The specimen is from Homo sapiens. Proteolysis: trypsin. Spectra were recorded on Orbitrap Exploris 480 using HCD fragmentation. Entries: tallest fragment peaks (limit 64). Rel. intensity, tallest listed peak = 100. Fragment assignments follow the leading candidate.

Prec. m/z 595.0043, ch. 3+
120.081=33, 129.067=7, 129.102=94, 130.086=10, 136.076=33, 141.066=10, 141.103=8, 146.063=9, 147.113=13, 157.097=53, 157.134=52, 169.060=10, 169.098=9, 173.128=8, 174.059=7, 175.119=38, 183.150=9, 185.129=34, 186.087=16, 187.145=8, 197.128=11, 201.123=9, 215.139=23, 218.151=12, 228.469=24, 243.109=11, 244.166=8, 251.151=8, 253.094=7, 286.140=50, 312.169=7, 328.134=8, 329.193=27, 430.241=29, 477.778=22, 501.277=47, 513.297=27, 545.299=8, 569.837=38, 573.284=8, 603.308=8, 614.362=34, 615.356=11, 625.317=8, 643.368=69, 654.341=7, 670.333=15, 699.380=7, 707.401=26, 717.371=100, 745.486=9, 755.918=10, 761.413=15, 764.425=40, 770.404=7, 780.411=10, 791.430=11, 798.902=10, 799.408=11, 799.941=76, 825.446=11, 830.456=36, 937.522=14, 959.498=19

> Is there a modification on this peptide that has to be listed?
No.

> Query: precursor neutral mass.
Take the m/z, subtract 1.00728, multiply what remains by 3, and you get 1781.991 Da.

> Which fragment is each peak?
immonium F 120.081
a2 157.134
y1 175.119
b2 185.129
y3-H2O 329.193
y4-H2O 430.241
y9++ 477.778
y10++ 513.297
y5 545.299
y11++ 569.837
y12++ 643.368
y13++ 707.401
y14++ 764.425
y15-NH3++ 791.430
y15++ 799.941
y9-NH3 937.522

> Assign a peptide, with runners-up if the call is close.
* ALANQFLAPGRVPTTAR	confident, 99%